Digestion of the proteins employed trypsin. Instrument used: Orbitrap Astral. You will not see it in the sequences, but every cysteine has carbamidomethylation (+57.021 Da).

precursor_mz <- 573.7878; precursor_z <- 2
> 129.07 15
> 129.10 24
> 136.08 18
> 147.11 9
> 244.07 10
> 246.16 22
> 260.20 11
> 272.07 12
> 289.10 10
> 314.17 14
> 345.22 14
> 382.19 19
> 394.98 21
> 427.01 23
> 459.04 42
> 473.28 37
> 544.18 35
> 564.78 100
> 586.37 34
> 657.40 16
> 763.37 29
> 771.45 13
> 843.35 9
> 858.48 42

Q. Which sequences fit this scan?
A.
1. QCSNALQVAR: confident, 99%

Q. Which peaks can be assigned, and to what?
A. 564.78 [precursor-H2O++], 858.48 [y8], 473.28 [y4], 544.18 [b5-NH3], 586.37 [y5], 246.16 [y2], 657.40 [y6], 345.22 [y3], 771.45 [y7], 272.07 [b2-NH3], 289.10 [b2]